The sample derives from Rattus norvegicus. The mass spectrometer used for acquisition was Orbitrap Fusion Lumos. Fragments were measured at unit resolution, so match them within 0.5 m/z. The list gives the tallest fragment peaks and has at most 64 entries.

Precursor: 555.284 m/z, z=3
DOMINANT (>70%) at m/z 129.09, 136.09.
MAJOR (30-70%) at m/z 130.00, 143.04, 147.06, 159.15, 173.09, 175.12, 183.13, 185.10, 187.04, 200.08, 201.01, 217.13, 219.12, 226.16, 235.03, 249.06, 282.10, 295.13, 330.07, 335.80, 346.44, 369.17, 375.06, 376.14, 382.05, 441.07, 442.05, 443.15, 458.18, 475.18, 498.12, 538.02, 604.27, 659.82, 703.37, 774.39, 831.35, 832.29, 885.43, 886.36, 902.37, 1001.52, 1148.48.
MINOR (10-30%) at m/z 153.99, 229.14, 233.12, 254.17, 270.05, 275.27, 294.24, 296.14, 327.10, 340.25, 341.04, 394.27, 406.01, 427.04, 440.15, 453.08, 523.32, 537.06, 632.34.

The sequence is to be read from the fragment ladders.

From precursor m/z 555.284 and charge 3+, the neutral mass comes to 1662.830 Da.

With water plus a proton (19.018) as the starting point, the y ladder from the C-terminus reads:
y1 147.06: +128.04 = K/Q
y2 275.27: +128.21 = K/Q
y4 475.18: +199.91 = possibly A + E, or C + P, or L/I + S, or T + V (order not shown)
y5 604.27: +129.09 = E
y6 703.37: +99.10 = V
y7 774.39: +71.02 = A
y8 902.37: +127.98 = K/Q
y9 1001.52: +99.15 = V
y10 1148.48: +146.96 = F
Taking the last y ion from MH+ leaves 515.36 = an unread stretch

Beginning at a proton (1.007), read the b ions from the N-terminus:
b 183.13: +182.12 = an unread stretch
b 282.10: +98.97 = V
b 369.17: +87.07 = S

Given the precursor mass, the b ion at 369.17 and the y ion at 1148.48 break bonds that are 147.19 apart: a gap consistent with F, or M(+15.99)

Putting the steps together: [182.12]VS[147.19]FV(K/Q)AVE[199.91](K/Q)(K/Q). This is not a full sequence.

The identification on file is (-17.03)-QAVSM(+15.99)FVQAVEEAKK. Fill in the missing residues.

- (-17.03)-QA: calculated 182.069, observed 182.12
- M(+15.99): calculated 147.035, observed 147.19
- EA: calculated 200.080, observed 199.91
Peptide mass: 1662.829 Da (calculated).

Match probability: 99%
Peaks accounted for: 129.09: y1-18, 604.27: y5, 774.39: y7, 382.05: b7^2, 703.37: y6, 147.06: y1, 183.13: b2, 282.10: b3, 369.17: b4, 1001.52: y9, 659.82: b12^2, 1148.48: y10, 475.18: y4, 902.37: y8, 498.12: b5-18, 275.27: y2, 254.17: a3